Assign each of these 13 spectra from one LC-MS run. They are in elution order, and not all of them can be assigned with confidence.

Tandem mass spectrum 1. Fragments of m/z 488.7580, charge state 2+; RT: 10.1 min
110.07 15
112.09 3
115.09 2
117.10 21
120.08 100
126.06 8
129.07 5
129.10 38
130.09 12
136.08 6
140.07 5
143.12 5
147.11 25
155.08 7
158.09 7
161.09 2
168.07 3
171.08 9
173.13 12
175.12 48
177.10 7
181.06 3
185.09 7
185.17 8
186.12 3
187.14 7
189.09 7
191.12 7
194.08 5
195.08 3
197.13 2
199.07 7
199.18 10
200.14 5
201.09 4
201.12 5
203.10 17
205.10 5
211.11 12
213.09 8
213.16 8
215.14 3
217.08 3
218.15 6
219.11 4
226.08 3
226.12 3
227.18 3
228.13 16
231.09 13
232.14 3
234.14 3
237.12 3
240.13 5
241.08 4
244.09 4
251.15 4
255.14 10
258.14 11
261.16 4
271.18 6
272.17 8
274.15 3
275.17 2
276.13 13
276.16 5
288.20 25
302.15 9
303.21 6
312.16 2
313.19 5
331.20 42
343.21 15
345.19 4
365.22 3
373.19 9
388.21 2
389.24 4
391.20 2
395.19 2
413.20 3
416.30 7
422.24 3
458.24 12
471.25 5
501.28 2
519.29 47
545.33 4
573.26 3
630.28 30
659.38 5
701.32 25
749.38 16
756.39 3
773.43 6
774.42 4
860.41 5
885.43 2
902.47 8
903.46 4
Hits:
1. QVTELMQK [40%]
Fragment assignments: y1-H2O+ (129.10), y1-NH3+ (130.09), y1+ (147.11), a2+ (200.14), b2-NH3+ (211.11), b2+ (228.13), y2-NH3+ (258.14), y2+ (275.17), b3-NH3+ (312.16), y4-H2O+ (501.28), y4+ (519.29), y6+ (749.38)

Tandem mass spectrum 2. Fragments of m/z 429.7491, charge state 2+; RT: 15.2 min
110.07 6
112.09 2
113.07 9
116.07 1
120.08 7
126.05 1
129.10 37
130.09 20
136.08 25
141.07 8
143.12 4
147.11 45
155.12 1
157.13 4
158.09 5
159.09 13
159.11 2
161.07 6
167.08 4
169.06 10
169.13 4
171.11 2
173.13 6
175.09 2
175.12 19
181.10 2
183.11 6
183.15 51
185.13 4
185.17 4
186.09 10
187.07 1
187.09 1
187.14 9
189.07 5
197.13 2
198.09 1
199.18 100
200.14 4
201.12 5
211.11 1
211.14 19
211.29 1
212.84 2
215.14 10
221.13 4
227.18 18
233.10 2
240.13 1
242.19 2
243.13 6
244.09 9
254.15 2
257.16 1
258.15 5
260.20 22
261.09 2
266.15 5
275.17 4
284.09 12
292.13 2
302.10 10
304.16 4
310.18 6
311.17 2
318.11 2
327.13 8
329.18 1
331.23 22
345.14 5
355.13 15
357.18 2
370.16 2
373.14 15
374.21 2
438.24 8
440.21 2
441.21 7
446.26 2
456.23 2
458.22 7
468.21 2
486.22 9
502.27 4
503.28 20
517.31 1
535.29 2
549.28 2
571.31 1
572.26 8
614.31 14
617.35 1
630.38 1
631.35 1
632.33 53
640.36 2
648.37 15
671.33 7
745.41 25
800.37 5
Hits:
1. LLEGDALK [99%]
Molecular formula: C38H67N9O13
Precursor error: -2.5 ppm
Fragment assignments: y1-H2O+ (129.10), y1-NH3+ (130.09), y1+ (147.11), a2+ (199.18), b2+ (227.18), y2-H2O+ (242.19), internal-GDA (244.09), y2+ (260.20), internal-EGD-H2O (284.09), internal-EGD (302.10), y3+ (331.23), internal-GDAL (357.18), internal-EGDA (373.14), y4+ (446.26), y5+ (503.28), y6-H2O+ (614.31), y6+ (632.33), y7+ (745.41)

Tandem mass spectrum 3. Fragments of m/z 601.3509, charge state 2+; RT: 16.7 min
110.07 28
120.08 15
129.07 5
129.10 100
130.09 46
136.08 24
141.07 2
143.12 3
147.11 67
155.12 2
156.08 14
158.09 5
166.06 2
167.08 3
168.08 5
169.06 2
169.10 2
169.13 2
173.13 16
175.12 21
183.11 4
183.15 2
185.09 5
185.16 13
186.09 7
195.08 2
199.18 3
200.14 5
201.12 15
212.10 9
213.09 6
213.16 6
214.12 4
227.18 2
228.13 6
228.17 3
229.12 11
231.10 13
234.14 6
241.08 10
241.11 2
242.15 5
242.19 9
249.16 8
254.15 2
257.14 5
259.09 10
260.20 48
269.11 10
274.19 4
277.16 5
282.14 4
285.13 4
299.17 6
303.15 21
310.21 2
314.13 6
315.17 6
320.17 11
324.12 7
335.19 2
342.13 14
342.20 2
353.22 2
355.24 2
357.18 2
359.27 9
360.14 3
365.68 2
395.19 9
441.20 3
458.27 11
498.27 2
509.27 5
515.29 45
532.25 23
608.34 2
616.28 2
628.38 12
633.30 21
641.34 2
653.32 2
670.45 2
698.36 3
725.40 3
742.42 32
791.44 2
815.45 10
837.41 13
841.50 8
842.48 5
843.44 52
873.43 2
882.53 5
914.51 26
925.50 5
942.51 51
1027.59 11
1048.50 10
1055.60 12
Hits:
1. YRPDTPLVLK [95%]
Molecular formula: C56H92N14O15
Precursor error: +0.5 ppm
Fragment assignments: y1-H2O+ (129.10), y1-NH3+ (130.09), immonium Y (136.08), y1+ (147.11), y2-H2O+ (242.19), y2+ (260.20), b2-NH3+ (303.15), internal-PLV (310.21), internal-PDT (314.13), b2+ (320.17), y3+ (359.27), b6++ (365.68), b4+ (532.25), b5-NH3+ (616.28), b5+ (633.30), y6+ (670.45), b7+ (843.44), y8+ (882.53), a8+ (914.51), b8+ (942.51), a9+ (1027.59), b9+ (1055.60)

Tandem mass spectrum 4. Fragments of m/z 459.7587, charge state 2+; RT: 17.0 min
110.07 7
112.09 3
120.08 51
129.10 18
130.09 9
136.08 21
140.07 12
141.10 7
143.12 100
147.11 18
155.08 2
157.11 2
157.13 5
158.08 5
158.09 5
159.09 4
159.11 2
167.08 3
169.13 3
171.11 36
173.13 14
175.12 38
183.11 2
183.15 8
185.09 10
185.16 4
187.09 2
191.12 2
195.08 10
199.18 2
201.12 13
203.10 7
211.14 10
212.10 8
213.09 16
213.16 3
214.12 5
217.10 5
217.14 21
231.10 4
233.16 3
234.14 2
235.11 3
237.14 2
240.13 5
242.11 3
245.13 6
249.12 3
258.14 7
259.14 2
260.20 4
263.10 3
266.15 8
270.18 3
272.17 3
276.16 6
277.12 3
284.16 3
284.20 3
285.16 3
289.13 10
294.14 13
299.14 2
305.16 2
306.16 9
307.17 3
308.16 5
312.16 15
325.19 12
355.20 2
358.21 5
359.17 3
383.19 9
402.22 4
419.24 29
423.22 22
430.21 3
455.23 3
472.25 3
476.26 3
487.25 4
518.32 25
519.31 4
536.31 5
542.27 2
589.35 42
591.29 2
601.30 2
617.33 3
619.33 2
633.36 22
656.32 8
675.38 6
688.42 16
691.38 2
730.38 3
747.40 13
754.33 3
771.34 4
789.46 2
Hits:
1. ETVAVIMR [99%]
Molecular formula: C39H71N11O12S
Precursor error: +2.6 ppm
Fragment assignments: immonium R-NH3 (112.09), y1-H2O+ (157.11), y1-NH3+ (158.09), y1+ (175.12), a2+ (203.10), b2-H2O+ (213.09), b2+ (231.10), internal-VAV (270.18), internal-AVI (284.20), y2-NH3+ (289.13), y2+ (306.16), b3-H2O+ (312.16), b4-H2O+ (383.19), y3-NH3+ (402.22), y3+ (419.24), y4+ (518.32), y5+ (589.35), y6+ (688.42), y7+ (789.46)

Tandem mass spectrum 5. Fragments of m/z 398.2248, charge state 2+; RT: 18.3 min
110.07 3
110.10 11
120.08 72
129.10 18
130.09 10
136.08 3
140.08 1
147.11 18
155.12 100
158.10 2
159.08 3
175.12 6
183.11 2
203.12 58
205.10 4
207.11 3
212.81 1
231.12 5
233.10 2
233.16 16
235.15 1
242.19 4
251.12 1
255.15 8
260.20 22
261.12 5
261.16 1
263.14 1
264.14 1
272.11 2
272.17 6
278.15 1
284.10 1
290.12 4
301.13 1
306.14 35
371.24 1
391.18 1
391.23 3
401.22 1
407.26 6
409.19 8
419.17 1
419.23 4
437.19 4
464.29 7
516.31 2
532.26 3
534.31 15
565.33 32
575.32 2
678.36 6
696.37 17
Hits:
1. VMTGFLK [98%]
Molecular formula: C37H62N8O9S
Precursor error: -1.3 ppm
Fragment assignments: immonium F (120.08), y1-H2O+ (129.10), y1-NH3+ (130.09), y1+ (147.11), internal-TG (159.08), a2+ (203.12), internal-GF (205.10), b2+ (231.12), internal-MT (233.10), internal-FL-CO (233.16), y2-H2O+ (242.19), y2+ (260.20), internal-FL (261.16), internal-MTG-H2O (272.11), internal-MTG (290.12), internal-TGF (306.14), y3+ (407.26), internal-TGFL (419.23), internal-MTGF (437.19), y4+ (464.29), y5+ (565.33), y6-H2O+ (678.36), y6+ (696.37)

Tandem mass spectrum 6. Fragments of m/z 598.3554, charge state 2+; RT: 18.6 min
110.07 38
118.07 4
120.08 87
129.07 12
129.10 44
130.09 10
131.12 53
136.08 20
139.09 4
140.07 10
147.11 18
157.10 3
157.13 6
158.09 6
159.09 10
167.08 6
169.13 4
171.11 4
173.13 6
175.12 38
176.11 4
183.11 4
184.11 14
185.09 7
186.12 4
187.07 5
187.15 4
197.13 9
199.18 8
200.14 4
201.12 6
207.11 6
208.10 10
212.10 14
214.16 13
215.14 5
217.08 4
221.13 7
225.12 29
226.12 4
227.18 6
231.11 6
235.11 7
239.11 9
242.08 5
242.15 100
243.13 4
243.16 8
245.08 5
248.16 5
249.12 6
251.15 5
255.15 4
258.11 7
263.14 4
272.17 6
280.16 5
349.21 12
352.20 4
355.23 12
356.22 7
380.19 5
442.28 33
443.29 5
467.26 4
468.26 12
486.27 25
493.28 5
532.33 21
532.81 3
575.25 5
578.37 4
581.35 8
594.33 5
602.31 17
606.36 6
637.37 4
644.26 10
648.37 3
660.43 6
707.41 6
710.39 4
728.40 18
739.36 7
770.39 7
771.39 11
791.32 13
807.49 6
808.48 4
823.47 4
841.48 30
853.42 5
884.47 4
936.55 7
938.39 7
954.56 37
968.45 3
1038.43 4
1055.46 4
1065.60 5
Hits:
1. LQILEIHTTK [98%]
Molecular formula: C54H94N14O16
Precursor error: -0.8 ppm
Fragment assignments: immonium H (110.07), y1-H2O+ (129.10), y1-NH3+ (130.09), y1+ (147.11), a2+ (214.16), b2-NH3+ (225.12), b2+ (242.15), y2+ (248.16), y3+ (349.21), internal-IHT (352.20), b3+ (355.23), internal-ILE (356.22), internal-EIH (380.19), y4-H2O+ (468.26), y4+ (486.27), internal-LEIH (493.28), y9-H2O++ (532.81), y5-H2O+ (581.35), y6-H2O+ (710.39), y6+ (728.40), y7-H2O+ (823.47), y7+ (841.48), y8-H2O+ (936.55), y8+ (954.56), y9-NH3+ (1065.60)

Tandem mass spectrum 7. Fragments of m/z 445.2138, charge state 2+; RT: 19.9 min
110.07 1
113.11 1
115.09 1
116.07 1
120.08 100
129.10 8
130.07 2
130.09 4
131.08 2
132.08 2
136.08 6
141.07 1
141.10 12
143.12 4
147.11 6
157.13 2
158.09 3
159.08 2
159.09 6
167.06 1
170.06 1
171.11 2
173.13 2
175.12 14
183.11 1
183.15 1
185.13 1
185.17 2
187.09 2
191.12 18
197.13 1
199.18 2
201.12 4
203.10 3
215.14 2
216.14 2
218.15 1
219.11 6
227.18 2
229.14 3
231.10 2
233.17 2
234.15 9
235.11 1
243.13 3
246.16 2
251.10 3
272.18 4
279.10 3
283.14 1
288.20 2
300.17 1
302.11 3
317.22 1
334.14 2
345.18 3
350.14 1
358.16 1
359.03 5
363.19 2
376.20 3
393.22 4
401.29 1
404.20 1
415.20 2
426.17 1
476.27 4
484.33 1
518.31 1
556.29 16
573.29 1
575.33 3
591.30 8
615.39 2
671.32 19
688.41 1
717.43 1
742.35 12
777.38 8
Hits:
1. FADYFAR [90%]
Molecular formula: C43H56N10O11
Precursor error: +0.0 ppm
Fragment assignments: immonium F (120.08), immonium Y (136.08), y1-NH3+ (158.09), y1+ (175.12), a2+ (191.12), b2+ (219.11), y2+ (246.16), internal-DY-CO (251.10), internal-DY (279.10), b3+ (334.14), internal-ADY (350.14), y3-NH3+ (376.20), y3+ (393.22), internal-DYF (426.17), y4+ (556.29), y5+ (671.32), y6+ (742.35)

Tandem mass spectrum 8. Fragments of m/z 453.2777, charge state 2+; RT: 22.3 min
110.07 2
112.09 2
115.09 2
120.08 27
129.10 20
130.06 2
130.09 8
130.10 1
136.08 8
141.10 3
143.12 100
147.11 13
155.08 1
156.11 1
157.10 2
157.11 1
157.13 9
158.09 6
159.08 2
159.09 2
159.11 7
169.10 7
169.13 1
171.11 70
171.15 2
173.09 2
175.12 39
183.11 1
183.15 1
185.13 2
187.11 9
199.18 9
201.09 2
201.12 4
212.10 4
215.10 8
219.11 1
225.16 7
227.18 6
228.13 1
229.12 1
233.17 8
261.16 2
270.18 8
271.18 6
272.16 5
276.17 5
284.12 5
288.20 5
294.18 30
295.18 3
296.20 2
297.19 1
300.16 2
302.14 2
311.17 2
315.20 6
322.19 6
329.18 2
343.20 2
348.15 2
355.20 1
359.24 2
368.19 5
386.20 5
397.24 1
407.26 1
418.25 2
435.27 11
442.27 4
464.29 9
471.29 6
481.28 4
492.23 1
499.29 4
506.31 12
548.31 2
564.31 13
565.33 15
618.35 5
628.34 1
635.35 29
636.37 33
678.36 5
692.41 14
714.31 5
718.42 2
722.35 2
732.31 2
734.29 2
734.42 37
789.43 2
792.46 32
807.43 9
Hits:
1. LTQVGIFK [85%]
Molecular formula: C43H72N10O11
Precursor error: +2.9 ppm
Fragment assignments: immonium F (120.08), y1-H2O+ (129.10), y1-NH3+ (130.09), y1+ (147.11), y2-H2O+ (276.17), y2+ (294.18), a3+ (315.20), b3+ (343.20), y3+ (407.26), y4+ (464.29), a5+ (471.29), b5-H2O+ (481.28), b5+ (499.29), y7+ (792.46)

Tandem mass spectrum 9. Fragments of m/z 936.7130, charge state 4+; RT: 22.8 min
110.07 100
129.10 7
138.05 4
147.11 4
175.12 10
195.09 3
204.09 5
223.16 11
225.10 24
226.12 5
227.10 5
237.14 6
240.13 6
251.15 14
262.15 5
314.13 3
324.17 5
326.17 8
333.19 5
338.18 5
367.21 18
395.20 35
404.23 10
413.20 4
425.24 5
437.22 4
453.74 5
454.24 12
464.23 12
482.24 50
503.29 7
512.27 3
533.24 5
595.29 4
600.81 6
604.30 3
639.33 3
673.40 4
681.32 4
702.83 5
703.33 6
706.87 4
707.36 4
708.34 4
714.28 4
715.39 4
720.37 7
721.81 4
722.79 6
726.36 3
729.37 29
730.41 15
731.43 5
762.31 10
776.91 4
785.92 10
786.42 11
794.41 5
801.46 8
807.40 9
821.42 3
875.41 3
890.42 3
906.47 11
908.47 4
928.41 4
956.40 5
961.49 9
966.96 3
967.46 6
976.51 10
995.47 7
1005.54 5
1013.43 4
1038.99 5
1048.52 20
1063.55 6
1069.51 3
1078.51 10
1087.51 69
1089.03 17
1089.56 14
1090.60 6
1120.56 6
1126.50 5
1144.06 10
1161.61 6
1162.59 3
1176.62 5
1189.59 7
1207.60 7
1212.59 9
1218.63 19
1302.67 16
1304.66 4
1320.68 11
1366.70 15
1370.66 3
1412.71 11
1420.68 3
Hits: none found

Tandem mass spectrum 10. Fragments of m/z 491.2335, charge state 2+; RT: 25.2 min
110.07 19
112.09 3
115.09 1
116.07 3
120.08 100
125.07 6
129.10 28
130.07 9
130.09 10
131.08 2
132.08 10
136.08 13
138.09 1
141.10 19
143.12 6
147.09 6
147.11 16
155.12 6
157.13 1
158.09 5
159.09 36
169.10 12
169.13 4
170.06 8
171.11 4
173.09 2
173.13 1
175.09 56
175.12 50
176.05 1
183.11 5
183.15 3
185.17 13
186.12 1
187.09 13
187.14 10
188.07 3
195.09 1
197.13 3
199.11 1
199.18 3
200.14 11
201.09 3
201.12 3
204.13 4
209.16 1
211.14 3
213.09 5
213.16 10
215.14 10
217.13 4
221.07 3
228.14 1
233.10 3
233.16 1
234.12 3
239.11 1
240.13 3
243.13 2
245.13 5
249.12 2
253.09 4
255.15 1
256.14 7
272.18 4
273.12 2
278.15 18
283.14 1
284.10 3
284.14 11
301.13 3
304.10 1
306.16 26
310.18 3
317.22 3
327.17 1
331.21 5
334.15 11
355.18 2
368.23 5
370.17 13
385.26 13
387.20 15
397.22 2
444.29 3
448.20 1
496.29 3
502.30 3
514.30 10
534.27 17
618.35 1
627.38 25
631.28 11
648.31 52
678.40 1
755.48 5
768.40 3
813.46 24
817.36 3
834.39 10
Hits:
1. FWNFPDR [90%]
Molecular formula: C48H60N12O11
Precursor error: +2.0 ppm
Fragment assignments: immonium R-NH3 (112.09), immonium F (120.08), y1-NH3+ (158.09), immonium W (159.09), y1+ (175.12), y2-NH3+ (273.12), a2+ (306.16), b2+ (334.15), y3-NH3+ (370.17), y3+ (387.20), b3+ (448.20), y4+ (534.27), y5-NH3+ (631.28), y5+ (648.31), y6-NH3+ (817.36), y6+ (834.39)
Further peaks fit a co-eluting peptide: APWLEPLR [z=2] - b2+ (169.10), b3+ (355.18), y3+ (385.26), y4+ (514.30), y5+ (627.38), y6+ (813.46)

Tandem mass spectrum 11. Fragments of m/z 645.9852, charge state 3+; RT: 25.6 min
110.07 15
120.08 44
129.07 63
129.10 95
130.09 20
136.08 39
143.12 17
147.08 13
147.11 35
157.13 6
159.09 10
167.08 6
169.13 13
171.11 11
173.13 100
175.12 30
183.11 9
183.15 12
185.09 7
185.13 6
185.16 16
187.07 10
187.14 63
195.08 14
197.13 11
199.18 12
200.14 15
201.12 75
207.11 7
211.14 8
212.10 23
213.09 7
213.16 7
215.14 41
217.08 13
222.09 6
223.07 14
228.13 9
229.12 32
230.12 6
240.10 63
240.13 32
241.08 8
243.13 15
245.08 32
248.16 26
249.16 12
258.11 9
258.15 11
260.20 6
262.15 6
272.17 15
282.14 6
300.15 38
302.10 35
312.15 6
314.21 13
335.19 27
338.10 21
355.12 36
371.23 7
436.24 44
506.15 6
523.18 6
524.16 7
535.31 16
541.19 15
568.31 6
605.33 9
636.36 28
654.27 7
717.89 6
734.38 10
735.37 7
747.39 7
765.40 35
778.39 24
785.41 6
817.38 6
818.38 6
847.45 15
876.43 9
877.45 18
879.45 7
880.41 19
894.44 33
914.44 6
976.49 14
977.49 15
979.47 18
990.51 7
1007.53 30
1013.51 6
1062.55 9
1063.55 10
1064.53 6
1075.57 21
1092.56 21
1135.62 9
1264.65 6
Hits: no reliable match

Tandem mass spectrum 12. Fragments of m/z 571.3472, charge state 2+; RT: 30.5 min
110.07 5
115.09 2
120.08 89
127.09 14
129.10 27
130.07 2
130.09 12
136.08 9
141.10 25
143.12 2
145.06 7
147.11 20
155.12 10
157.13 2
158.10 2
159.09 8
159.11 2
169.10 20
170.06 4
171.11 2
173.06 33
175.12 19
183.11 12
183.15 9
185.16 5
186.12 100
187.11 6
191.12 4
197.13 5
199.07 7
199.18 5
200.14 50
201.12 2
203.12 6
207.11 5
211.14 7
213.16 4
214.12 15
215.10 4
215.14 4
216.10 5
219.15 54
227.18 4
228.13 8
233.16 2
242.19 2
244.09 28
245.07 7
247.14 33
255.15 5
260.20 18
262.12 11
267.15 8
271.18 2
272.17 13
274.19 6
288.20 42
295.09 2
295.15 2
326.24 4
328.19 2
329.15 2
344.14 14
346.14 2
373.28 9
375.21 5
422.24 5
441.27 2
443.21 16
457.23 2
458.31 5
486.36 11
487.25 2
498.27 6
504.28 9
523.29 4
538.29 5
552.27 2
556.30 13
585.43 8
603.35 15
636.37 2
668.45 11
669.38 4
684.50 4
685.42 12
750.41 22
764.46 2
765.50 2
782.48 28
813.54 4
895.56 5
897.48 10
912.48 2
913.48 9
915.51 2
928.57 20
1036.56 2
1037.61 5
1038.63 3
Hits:
1. NVDEVVLLLK [99%]
Molecular formula: C52H92N12O16
Precursor error: +3.9 ppm
Fragment assignments: y1-H2O+ (129.10), y1-NH3+ (130.09), y1+ (147.11), a2+ (186.12), b2+ (214.12), y2-H2O+ (242.19), y2+ (260.20), internal-VLL (326.24), internal-EVV (328.19), b3+ (329.15), internal-VDE (344.14), y3+ (373.28), internal-EVVL (441.27), internal-VDEV (443.21), y4+ (486.36), y5+ (585.43), y6+ (684.50), y7+ (813.54), y8+ (928.57)

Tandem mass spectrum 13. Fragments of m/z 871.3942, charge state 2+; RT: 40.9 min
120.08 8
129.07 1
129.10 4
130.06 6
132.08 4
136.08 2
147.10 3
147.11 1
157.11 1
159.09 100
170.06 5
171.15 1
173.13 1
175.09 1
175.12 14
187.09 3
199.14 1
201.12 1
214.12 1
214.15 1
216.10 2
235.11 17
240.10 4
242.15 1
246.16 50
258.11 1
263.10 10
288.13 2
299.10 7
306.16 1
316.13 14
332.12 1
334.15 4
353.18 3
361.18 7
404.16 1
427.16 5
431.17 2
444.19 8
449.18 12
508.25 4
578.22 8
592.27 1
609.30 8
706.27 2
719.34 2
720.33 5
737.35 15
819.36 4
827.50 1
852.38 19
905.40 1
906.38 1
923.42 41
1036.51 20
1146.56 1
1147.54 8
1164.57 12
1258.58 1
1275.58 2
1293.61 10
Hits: not identified

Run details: Enzymatic digestion was performed using trypsin. Analysis was carried out on Q Exactive.